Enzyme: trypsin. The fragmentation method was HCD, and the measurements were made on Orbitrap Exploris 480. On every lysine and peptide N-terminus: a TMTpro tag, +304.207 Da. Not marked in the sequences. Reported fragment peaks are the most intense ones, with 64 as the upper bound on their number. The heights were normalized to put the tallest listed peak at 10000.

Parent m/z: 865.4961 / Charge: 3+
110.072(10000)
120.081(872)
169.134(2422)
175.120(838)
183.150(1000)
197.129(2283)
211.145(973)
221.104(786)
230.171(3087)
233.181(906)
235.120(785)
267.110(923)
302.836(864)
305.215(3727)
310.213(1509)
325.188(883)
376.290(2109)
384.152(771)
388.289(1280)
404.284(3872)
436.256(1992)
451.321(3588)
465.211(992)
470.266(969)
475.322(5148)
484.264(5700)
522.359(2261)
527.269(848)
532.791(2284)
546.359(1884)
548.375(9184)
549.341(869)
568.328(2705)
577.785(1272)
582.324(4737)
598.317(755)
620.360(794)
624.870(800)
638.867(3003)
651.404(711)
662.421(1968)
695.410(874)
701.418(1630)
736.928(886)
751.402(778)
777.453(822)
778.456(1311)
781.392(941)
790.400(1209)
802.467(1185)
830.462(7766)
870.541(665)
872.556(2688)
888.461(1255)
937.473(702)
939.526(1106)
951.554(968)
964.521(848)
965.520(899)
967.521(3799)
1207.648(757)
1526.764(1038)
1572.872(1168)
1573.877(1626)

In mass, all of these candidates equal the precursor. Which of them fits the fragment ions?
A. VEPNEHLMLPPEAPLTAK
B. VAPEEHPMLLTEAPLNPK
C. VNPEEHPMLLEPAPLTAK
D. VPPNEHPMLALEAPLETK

B.

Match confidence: high
Peaks accounted for: y1 451.321; y2 548.375; y3 662.421; y5 872.556; b1 404.284; b2 475.322; b4 701.418; b5 830.462; b6 967.521; b6(2+) 484.264; b7(2+) 532.791; a1 376.290; a5 802.467; a6 939.526; PL-CO internal 183.150; PL internal 211.145; HP internal 235.120; EH internal 267.110; PLN internal 325.188; imm H 110.072; tag ion 305.215